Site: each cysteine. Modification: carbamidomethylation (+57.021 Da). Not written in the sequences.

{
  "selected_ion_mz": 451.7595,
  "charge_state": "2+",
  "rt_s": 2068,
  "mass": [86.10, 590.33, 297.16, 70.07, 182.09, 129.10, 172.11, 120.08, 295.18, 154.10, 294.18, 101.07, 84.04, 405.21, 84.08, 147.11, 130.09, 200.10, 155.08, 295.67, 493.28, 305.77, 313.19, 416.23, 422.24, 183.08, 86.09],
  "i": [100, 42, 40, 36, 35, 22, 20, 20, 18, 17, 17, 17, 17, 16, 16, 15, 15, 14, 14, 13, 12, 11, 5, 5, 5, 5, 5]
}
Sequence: QALPAQFK
How sure: high, 99%
Modifications: none; Calculated monoisotopic mass: 901.5022 Da; Error: +2.5 ppm; Intensity explained: 91%; Bonds covered: 6 of 7; Observed mass: 901.504 Da
Fragment assignments:
mz,ion
70.07,P immonium
84.04,Q-NH3 immonium
84.08,K-NH3 immonium
86.10,L/I immonium
101.07,a1
120.08,F immonium
129.10,y1-H2O
130.09,y1-NH3
147.11,y1
172.11,a2
182.09,b2-H2O
183.08,b2-NH3
200.10,b2
294.18,y2
295.18,b3-H2O
295.67,y5 2+
297.16,int(PAQ)
313.19,b3
405.21,y3-NH3
422.24,y3
493.28,y4
590.33,y5

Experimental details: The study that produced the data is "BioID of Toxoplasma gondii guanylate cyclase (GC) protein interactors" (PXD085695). The sample was prepared from Toxoplasma gondii RH. Proteins were digested with trypsin. Tandem mass spectra were obtained on Q Exactive.